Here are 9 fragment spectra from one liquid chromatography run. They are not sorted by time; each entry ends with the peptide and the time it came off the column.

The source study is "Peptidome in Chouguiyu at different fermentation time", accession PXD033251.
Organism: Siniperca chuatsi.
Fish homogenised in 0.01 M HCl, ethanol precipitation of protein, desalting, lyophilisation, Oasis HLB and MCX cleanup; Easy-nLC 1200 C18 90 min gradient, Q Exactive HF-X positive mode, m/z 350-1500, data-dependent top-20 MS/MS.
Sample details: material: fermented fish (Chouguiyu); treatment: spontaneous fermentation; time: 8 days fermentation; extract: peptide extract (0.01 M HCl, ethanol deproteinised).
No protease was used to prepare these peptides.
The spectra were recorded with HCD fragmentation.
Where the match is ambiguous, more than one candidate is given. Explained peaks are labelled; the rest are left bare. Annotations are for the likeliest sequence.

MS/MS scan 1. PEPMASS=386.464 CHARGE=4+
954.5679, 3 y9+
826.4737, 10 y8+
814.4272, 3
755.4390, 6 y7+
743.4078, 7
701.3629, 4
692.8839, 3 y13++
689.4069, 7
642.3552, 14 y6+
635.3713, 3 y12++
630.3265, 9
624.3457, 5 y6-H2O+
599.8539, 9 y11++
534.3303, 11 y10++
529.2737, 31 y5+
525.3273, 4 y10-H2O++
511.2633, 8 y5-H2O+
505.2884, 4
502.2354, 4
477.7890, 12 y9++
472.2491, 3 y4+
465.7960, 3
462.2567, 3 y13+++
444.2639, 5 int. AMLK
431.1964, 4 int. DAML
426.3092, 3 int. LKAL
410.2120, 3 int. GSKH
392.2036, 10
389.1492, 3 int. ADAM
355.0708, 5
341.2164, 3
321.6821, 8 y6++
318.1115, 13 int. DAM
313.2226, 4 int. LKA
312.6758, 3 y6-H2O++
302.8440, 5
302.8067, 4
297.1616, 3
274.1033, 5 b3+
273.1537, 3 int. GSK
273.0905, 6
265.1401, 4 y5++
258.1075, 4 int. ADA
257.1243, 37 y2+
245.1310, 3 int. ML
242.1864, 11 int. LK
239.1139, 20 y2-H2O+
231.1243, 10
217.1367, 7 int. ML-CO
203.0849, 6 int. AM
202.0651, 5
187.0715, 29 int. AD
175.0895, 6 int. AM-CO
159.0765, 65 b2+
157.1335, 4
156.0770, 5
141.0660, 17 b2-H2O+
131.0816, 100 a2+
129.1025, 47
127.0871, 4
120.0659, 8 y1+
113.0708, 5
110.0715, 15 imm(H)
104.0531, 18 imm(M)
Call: SADAMLKALLGSKHT
Posterior probability: 0.99
Could also be: n/a
RT (min): 50.6

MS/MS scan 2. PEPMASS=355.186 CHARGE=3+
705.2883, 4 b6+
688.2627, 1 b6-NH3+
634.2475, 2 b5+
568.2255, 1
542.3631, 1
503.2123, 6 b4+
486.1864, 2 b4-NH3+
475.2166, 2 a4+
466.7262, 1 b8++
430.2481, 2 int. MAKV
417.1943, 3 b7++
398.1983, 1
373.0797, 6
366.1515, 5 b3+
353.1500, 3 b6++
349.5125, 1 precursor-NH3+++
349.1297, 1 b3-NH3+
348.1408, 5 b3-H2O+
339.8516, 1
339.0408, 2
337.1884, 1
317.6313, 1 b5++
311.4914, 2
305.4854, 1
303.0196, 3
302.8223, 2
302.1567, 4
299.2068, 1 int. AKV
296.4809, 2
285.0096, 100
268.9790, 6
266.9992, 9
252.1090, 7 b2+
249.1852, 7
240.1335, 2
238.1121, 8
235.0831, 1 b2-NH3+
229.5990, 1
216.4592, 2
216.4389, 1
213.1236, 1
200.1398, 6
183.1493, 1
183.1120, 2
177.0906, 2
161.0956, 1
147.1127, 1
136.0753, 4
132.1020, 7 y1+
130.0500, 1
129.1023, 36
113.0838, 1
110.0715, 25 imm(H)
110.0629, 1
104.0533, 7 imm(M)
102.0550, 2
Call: HNNHMAKVL
Posterior probability: 0.99
Could also be: n/a
RT (min): 9.7

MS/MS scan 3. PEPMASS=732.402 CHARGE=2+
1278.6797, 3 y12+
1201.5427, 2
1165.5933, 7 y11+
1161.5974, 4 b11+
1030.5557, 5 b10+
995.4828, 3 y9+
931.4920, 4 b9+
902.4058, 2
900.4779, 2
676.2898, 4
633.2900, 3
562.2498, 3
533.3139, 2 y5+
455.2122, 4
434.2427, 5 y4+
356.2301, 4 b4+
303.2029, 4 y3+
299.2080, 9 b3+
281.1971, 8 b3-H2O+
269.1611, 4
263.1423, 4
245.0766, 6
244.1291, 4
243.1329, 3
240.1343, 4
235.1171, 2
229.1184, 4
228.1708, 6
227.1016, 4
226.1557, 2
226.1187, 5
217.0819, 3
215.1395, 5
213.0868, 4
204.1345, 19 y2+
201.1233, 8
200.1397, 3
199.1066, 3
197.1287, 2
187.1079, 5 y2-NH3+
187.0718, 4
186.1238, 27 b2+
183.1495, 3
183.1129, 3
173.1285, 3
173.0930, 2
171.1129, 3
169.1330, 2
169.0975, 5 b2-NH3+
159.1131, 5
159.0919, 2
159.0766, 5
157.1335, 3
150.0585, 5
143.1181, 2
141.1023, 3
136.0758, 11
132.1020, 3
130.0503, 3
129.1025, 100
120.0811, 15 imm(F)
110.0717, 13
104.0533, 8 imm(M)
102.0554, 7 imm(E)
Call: GKIGIDEFAVMVKG
Posterior probability: 0.99
Could also be: n/a
RT (min): 52.9

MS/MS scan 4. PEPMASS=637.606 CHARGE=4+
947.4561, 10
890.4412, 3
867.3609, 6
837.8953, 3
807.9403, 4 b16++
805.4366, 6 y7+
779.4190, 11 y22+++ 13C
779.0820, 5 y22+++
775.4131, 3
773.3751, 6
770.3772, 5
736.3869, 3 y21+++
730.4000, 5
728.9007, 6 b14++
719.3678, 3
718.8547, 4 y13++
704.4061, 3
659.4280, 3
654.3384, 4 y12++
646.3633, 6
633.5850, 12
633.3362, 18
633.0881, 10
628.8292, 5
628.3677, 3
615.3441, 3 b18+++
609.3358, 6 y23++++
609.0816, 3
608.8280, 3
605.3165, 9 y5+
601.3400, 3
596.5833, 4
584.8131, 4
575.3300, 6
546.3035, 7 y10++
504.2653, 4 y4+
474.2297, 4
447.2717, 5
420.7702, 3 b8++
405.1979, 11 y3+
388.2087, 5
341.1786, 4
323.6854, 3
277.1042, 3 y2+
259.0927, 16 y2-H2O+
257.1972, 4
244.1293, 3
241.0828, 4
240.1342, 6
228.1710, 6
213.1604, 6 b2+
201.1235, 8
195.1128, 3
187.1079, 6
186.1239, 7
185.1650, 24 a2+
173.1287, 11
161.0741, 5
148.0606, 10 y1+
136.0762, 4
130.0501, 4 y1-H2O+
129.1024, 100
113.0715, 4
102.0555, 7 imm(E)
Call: LVKKEGGKATVETDTGKTVTVKEE
Posterior probability: 0.99
Could also be: n/a
Likely also present: GMGQKDSYVGDEAQSKRG/3 at m/z 638.30, with 447.2717 -> y4+; 575.3300 -> y5+; 646.3633 -> y6+; 947.4561 -> y9+
RT (min): 14.1

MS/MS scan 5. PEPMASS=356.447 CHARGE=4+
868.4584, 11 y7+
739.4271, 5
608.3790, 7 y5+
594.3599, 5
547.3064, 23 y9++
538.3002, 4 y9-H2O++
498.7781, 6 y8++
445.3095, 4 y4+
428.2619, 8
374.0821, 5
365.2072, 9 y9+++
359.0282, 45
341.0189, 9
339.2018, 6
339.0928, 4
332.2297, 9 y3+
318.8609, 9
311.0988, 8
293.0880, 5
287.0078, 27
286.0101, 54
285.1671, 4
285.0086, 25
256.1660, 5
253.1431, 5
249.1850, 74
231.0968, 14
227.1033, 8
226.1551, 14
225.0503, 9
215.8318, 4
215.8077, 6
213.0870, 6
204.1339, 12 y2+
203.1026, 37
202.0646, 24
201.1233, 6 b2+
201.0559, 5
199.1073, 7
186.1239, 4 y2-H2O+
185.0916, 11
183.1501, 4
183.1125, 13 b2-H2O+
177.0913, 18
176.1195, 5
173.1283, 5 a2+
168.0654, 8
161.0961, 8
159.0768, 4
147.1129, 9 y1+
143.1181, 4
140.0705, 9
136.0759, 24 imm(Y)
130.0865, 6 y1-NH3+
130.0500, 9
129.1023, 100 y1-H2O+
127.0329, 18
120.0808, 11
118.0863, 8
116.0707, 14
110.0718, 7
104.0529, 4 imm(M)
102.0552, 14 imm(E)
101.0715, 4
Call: VTEPKEMYLKGK
Posterior probability: 0.99
Could also be: n/a
RT (min): 17.2

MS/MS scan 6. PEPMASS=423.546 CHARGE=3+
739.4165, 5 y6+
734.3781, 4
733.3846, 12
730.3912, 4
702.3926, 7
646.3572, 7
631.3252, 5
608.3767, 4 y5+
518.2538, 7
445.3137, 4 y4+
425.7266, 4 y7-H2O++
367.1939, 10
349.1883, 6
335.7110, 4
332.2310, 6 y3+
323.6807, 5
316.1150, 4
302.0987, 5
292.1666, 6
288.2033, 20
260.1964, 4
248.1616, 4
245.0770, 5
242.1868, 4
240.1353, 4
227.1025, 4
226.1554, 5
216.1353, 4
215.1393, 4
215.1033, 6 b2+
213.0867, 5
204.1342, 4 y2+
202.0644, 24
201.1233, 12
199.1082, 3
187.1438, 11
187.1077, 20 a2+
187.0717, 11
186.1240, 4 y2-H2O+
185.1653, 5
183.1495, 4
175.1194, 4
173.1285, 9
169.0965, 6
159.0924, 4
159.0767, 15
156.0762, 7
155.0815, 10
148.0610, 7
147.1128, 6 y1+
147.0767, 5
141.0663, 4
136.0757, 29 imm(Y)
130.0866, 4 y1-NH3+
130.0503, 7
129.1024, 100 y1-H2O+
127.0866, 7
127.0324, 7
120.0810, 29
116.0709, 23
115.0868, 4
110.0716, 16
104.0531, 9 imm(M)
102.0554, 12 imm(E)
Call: VDADEMYLKGK
Posterior probability: 0.99
Could also be: n/a
RT (min): 27.1

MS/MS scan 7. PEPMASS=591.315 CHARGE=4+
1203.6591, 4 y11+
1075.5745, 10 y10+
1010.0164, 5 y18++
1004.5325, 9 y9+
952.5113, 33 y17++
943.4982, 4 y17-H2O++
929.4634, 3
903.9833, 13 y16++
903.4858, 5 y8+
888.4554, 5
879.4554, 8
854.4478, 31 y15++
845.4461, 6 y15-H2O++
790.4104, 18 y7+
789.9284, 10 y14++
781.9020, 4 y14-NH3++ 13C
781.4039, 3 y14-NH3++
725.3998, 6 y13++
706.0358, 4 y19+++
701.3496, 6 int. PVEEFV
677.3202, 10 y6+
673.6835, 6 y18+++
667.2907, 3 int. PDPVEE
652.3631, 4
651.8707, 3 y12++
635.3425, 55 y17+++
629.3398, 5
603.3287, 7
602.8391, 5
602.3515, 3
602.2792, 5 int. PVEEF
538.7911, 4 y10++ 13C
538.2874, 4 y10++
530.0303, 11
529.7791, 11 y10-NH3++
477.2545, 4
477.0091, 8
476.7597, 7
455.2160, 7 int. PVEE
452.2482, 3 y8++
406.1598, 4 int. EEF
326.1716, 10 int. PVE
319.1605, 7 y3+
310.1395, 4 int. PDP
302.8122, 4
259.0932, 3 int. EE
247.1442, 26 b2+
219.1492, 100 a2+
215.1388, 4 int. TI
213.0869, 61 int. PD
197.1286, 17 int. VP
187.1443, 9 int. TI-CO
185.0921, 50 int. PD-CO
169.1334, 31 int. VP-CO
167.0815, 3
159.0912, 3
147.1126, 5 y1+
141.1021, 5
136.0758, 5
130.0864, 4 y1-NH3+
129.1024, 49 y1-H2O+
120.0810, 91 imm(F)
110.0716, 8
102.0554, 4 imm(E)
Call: FVPDPVEEFVKATIISRDGDK
Posterior probability: 0.99
Could also be: n/a
RT (min): 68.0

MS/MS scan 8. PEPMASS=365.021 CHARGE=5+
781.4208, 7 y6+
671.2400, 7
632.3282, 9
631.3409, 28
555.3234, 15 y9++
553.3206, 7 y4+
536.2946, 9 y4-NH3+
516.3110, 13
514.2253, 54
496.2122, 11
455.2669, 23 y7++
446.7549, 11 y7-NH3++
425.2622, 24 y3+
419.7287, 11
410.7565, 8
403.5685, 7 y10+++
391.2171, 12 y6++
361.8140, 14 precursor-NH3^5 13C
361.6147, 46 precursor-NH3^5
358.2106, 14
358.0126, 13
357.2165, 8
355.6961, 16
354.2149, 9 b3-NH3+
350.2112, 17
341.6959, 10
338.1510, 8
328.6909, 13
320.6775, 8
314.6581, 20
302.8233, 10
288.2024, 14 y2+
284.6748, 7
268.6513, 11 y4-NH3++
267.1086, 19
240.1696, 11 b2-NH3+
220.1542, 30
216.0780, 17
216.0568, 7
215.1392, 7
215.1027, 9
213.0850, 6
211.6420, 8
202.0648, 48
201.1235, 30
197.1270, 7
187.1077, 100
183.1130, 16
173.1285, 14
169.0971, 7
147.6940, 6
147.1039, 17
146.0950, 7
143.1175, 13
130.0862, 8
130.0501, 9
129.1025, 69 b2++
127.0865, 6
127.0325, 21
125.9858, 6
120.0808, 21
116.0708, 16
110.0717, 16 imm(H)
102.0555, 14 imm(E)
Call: KKNLEVTVKDLQHRL
Posterior probability: 0.99
Could also be: n/a
RT (min): 30.4

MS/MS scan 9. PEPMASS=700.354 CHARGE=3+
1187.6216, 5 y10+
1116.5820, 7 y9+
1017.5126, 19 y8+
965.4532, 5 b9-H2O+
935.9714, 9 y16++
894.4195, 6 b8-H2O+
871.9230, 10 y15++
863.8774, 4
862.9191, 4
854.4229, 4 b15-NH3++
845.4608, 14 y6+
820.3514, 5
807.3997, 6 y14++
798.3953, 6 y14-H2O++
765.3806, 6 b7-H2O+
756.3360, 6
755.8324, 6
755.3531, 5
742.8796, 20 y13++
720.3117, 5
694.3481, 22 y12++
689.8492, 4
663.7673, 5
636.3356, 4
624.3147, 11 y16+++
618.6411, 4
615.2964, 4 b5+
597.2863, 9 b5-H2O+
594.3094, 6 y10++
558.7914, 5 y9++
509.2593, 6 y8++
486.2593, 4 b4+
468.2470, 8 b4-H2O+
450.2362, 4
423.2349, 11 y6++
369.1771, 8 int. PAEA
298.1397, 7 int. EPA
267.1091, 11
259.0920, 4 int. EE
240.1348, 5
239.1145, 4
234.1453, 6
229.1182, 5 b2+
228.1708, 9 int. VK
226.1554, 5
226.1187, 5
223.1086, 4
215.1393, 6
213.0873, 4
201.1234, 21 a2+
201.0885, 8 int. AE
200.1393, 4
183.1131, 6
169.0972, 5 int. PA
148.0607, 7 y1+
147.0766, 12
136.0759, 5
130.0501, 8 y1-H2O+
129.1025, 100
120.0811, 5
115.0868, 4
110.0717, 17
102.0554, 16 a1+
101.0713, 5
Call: EVKEEPAEAVGDWRKNIE
Posterior probability: 0.99
Could also be: n/a
RT (min): 37.6